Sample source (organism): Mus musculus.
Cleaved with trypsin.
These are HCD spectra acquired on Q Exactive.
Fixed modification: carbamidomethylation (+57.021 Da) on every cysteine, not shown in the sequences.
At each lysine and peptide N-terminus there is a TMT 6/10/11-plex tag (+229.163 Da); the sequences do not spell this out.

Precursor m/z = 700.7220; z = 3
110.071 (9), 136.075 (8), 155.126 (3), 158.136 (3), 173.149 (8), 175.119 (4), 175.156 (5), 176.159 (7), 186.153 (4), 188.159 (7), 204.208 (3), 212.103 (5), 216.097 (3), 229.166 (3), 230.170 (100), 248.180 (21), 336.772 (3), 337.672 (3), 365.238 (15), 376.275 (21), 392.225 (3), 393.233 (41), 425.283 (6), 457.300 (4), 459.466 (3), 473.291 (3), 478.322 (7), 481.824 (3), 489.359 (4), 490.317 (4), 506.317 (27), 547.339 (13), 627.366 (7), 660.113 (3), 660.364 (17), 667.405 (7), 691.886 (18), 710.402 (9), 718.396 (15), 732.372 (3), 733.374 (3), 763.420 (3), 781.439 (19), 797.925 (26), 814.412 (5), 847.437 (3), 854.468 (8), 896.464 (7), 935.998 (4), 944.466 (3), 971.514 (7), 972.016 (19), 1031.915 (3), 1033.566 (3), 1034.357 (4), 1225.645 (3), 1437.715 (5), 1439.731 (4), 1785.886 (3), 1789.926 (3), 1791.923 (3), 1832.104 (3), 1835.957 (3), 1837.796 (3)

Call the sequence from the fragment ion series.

The precursor appears at m/z 700.7220 with charge 3+; its neutral mass is 2099.144 Da.

From a start of water plus a proton (19.018), the y ions read from the C-terminal end:
y1 376.275: +357.257 = K(+229.16)
y2 490.317: +114.042 = N
y3 547.339: +57.022 = G
y4 710.402: +163.063 = Y
y5 781.439: +71.037 = A
y6 896.464: +115.025 = D
Subtract the last y ion from the whole peptide (MH+): 1203.69 = a stretch that the mass alone does not identify

b series, N-terminal end first, starting from the mass of a proton (1.007):
b1 393.233: +392.226 = Y with the terminal +229.16
b2 506.317: +113.084 = L/I
b4 718.396: +212.079 = maybe D + P; order not shown
b5 847.437: +129.041 = E

Across the two ladders, b 847.437 to the complement of y 896.464: 357.26 = K(+229.16)

Sequence with mass gaps: YL<gap 212.079>EKDAYGNK. Read L as L or I.

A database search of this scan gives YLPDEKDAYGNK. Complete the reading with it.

PD weighs 212.080, for the gap of 212.079.
Whole peptide: calculated 2099.151 Da, measured 2099.144.

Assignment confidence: high
Identified fragments: imm(Y) = 136.075, tag ion = 230.170, a1 = 365.238, y1 = 376.275, b1 = 393.233, y2-NH3 = 473.291, a2 = 478.322, y2 = 490.317, b2 = 506.317, y3 = 547.339, y7++ = 627.366, b7++ = 660.364, y8++ = 691.886, y4 = 710.402, b4 = 718.396, y5 = 781.439, y10++ = 797.925, int. PDEKD = 814.412, b5 = 847.437, y11++ = 854.468, y6 = 896.464